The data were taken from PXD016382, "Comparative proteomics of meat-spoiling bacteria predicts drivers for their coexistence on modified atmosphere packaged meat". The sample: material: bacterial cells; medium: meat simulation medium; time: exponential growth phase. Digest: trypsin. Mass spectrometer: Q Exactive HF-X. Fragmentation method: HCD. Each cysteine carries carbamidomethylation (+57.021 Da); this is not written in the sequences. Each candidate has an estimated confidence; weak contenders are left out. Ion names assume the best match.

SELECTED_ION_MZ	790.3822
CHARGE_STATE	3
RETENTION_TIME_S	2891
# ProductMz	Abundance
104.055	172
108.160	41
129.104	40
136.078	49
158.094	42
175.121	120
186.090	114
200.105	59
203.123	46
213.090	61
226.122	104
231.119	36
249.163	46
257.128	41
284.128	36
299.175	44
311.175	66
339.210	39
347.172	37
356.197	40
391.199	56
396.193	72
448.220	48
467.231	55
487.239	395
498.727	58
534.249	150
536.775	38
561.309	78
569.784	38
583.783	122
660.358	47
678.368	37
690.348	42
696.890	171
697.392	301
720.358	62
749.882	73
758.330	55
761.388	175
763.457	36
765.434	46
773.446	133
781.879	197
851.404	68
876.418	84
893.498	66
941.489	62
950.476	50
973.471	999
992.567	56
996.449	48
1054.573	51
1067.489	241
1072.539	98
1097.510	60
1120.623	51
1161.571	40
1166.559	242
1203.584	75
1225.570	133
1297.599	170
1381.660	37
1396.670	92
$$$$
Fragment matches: 175.121 -> y1 +R | 347.172 -> y3 +GD | 448.220 -> y4 +T | 561.309 -> y5 +L | 690.348 -> y6 +E | 761.388 -> y7 +A | 876.418 -> y8 +D | 973.471 -> y9 +P | 487.239 -> y9(2+) | 1072.539 -> y10 +V | 536.775 -> y10(2+) | 1203.584 -> y11 +M | 186.090 -> b2 +NA | 996.449 -> b10 | 498.727 -> b10(2+) | 1067.489 -> b11 +A | 534.249 -> b11(2+) | 1166.559 -> b12 +V | 583.783 -> b12(2+) | 1297.599 -> b13 +M | 1396.670 -> b14 +V | 158.094 -> a2 | 200.105 -> internal GAA | 203.123 -> internal VM-28 | 213.090 -> internal PD | 231.119 -> internal VM | 284.128 -> internal PDA | 299.175 -> internal GAAV | 467.231 -> internal LTHN[+0.9840] | 104.055 -> imm M
Leading candidate: NAESLTHN[+0.9840]GAAVMVPDAELTGDR
Probability: 85%
PTMs: deamidation on N8
Elemental formula: C97H157N29O38S
Calculated mass: 2368.0965 Da
Precursor mass error: +11.9 ppm
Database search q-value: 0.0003
Protein match: UDP-N-acetylglucosamine--N-acetylmuramyl-(pentapeptide) pyrophosphoryl-undecaprenol N-acetylglucosamine transferase (murG, A0AAW9K8L1)